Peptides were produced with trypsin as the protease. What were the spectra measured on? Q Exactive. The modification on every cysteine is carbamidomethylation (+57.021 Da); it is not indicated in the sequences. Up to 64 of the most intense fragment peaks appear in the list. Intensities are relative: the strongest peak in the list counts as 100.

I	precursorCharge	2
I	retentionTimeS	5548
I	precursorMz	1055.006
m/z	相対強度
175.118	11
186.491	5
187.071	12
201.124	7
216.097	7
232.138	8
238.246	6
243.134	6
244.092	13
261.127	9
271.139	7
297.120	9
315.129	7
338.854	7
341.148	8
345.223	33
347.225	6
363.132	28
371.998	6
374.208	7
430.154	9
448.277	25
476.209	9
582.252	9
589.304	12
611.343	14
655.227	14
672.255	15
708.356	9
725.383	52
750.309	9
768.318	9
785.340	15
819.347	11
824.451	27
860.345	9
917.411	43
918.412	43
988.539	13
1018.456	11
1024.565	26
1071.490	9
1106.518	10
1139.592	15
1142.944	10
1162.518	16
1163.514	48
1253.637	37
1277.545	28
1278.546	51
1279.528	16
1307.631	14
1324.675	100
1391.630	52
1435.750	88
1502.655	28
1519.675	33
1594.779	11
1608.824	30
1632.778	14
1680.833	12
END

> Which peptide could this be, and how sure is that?
ADQDAGNIANDSLVNYTTVK
Probability: 99%

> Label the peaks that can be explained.
347.225 y3, 448.277 y4, 611.343 y5, 725.383 y6, 824.451 y7, 1024.565 y9, 1139.592 y10, 1253.637 y11, 1324.675 y12, 1608.824 y15, 187.071 b2, 315.129 b3, 430.154 b4, 672.255 b7, 785.340 b8, 708.356 y6-NH3, 1307.631 y12-NH3, 297.120 b3-H2O, 655.227 b7-NH3, 768.318 b8-NH3, 244.092 internal-DAG

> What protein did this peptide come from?
Iron-sulfur clusters transporter ABCB7, mitochondrial (MEDL_13604, A0A8S3R156), residues 276 to 295; number of other genes with the same peptide: 1.

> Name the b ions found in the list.
b2, b3, b4, b7 and b8.

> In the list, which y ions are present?
y3, y4, y5, y6, y7, y9, y10, y11, y12 and y15.

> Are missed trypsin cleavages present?
Missed cleavages: none.